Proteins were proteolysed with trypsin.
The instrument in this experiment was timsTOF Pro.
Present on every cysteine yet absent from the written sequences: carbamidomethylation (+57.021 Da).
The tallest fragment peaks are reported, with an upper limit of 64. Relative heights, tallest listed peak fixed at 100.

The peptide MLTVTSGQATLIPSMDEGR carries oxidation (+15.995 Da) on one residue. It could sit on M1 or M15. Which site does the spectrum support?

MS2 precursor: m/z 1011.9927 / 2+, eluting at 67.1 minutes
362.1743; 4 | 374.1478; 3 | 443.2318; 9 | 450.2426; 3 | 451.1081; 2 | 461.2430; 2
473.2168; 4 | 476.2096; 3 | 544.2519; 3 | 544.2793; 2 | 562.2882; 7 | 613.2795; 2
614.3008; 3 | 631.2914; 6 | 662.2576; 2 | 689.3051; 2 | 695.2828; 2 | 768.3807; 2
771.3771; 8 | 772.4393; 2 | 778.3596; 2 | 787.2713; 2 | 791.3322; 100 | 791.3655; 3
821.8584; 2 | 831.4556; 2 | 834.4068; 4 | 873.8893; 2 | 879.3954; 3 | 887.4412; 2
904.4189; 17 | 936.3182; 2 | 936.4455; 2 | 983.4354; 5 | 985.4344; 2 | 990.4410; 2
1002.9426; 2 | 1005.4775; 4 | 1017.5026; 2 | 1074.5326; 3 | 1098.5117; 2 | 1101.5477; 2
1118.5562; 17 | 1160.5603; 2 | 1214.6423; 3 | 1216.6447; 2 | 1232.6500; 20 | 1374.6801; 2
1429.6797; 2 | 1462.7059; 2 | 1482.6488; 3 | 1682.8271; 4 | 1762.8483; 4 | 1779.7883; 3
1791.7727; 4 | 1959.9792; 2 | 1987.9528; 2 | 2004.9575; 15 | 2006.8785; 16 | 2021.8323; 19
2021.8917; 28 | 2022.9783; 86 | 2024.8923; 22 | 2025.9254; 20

Assigned site M1: M[+15.9949]LTVTSGQATLIPSMDEGR. ion(s): y7 at 791.3322, y8 at 904.4189 and b12 at 1232.6500 | fits: M1 | does not fit: M15.

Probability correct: 0.99
Peak labels: [(476.2096, "y4"), (791.3322, "y7"), (904.4189, "y8"), (1017.5026, "y9"), (1118.5562, "y10"), (1374.6801, "y13"), (1762.8483, "y17"), (362.1743, "b3"), (461.2430, "b4"), (562.2882, "b5"), (834.4068, "b8"), (1232.6500, "b12"), (443.2318, "b4-H2O"), (544.2793, "b5-H2O"), (887.4412, "b9-H2O"), (1101.5477, "b11-H2O"), (1214.6423, "b12-H2O"), (2022.9783, "parent")]
Probably co-isolated: NMQVASFTYSHM[+15.9949]MSLTR, charge 2, m/z 1010.46; its peaks: b3 374.1478, b4 473.2168, b5 544.2519, b7 778.3596